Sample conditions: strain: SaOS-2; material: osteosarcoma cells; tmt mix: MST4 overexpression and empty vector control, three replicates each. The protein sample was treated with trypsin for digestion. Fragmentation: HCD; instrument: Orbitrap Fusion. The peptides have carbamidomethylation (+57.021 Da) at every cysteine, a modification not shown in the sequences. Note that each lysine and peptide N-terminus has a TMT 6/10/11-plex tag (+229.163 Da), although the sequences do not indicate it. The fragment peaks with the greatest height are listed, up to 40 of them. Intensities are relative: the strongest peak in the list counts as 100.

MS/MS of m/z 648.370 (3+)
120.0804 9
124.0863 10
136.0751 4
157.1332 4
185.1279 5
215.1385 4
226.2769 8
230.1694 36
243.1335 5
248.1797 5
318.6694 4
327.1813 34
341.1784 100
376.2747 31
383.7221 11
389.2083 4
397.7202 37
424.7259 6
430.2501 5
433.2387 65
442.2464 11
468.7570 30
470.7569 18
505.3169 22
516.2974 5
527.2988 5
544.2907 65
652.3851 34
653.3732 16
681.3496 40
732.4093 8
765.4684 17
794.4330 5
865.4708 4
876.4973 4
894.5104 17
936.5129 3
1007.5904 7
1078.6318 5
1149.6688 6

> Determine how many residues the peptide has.
Residue count: 13.

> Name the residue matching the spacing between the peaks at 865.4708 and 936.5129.
Measured gap 71.0421 versus residue mass 71.0371: a match to alanine (A).

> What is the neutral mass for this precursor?
Take the m/z, subtract 1.00728, multiply what remains by 3, and you get 1942.088 Da.

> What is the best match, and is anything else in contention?
EANHLAAIEIFEK
Estimated probability: 0.99
Competing matches: none

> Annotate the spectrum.
Imm-F (120.0804), int. LA-CO (157.1332), int. LA (185.1279), int. IE-CO (215.1385), tag ion (230.1694), int. IE (243.1335), b_4++ (341.1784), y_1+ (376.2747), b_5-NH3++ (389.2083), b_5++ (397.7202), b_6-NH3++ (424.7259), b_2+ (430.2501), b_6++ (433.2387), b_7++ (468.7570), y_2+ (505.3169), a_3+ (516.2974), b_3+ (544.2907), y_3+ (652.3851), b_4+ (681.3496), y_4+ (765.4684), b_5+ (794.4330), b_6+ (865.4708), y_5-H2O+ (876.4973), y_5+ (894.5104), b_7+ (936.5129), y_6+ (1007.5904), y_7+ (1078.6318), y_8+ (1149.6688)

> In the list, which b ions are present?
b2, b3, b4, b5, b6 and b7.